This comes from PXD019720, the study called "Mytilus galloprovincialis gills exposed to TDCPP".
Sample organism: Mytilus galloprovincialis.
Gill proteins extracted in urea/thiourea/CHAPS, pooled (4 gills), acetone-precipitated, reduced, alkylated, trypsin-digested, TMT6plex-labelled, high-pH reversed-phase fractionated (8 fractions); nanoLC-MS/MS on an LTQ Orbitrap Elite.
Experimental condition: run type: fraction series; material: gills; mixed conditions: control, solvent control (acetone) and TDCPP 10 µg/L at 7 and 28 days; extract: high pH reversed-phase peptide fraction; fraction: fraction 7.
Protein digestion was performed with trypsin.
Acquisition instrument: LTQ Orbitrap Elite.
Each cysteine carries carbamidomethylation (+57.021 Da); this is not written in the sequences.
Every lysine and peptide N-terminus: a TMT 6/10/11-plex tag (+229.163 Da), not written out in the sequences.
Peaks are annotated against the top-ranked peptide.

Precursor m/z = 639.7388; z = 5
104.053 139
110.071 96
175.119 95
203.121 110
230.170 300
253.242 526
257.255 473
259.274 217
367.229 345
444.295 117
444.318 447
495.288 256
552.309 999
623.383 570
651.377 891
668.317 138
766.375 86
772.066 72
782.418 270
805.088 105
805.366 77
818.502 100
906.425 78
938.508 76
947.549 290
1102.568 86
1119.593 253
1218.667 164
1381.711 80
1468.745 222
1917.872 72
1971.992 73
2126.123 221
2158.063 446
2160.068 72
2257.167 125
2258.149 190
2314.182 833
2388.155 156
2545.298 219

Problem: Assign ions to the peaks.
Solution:
- imm(M), 104.053
- imm(H), 110.071
- y1, 175.119
- cleaved tag, 230.170
- b1, 367.229
- b2, 495.288
- b3, 552.309
- a4, 623.383
- b4, 651.377
- y17 3+, 772.066
- b5, 782.418
- y18 3+, 805.088
- y5, 818.502
- b7, 938.508
- y6, 947.549
- y8-NH3, 1102.568
- y8, 1119.593
- y9, 1218.667
- y15, 2126.123
- y16, 2257.167
- y17, 2314.182

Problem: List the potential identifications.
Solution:
* HQGVMVGMGQKDSYVGDEAQSKR - near certain, 99%

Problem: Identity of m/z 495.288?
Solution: m/z 495.288: b2, the first 2 residues (HQ), charge 1+.